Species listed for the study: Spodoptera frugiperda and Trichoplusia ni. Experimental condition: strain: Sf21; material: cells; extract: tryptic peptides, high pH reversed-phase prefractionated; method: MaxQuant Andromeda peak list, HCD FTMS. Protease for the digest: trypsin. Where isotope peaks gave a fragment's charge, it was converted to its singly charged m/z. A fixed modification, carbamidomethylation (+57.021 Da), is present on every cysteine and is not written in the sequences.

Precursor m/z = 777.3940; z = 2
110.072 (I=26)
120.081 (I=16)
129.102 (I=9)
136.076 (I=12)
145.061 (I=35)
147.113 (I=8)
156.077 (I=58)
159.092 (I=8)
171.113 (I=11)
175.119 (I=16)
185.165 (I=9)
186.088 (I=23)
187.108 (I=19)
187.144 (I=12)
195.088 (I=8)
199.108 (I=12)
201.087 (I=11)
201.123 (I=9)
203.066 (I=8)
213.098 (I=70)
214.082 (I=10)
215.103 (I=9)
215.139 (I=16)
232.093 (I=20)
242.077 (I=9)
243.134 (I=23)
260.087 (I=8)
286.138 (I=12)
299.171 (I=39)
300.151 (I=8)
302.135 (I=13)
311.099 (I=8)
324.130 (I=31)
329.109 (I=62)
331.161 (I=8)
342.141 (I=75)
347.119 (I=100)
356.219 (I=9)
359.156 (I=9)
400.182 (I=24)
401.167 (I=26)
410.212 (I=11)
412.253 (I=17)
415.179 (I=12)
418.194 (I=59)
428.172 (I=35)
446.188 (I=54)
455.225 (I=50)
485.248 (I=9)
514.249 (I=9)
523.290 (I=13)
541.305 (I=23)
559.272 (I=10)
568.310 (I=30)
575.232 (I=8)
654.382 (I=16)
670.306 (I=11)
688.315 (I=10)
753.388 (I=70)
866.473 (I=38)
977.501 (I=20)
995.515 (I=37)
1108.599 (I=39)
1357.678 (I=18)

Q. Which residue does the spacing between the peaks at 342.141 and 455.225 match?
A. They sit 113.084 apart, and that matches leucine or isoleucine (L/I) (residue mass 113.084).

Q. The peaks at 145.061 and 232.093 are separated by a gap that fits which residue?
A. Spacing 87.032 -> serine (S), residue mass 87.032.

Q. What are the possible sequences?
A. {"SGSDVIEIGQLIEGH": "99%"}

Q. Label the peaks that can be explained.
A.
156.077  y1 +H
213.098  y2 +G
342.141  y3 +E
455.225  y4 +I
568.310  y5 +L
753.388  y7 +GQ
866.473  y8 +I
995.515  y9 +E
1108.599  y10 +I
145.061  b2 +SG
232.093  b3 +S
347.119  b4 +D
446.188  b5 +V
559.272  b6 +I
688.315  b7 +E
195.088  y2-H2O
324.130  y3-H2O
977.501  y9-H2O
214.082  b3-H2O
329.109  b4-H2O
670.306  b7-H2O
418.194  a5
171.113  internal IG
186.088  internal GQ
187.108  internal DV-CO
203.066  internal SD
215.103  internal DV
215.139  internal IE-CO
242.077  internal GSD-H2O
243.134  internal IE
260.087  internal GSD
299.171  internal IGQ
302.135  internal SDV
356.219  internal IEI
359.156  internal GSDV
412.253  internal IGQL
110.072  H immonium

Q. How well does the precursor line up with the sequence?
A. Calculation gives m/z 777.3939, hence an error of +0.1 ppm.

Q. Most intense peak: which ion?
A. m/z: 347.119 | Ion: b4 | Description: the first 4 residues (SGSD), charge 1+

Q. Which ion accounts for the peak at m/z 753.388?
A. m/z 753.388 is identified as y7, representing the last 7 residues (GQLIEGH), charge 1+.

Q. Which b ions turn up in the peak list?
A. b2, b3, b4, b5, b6 and b7.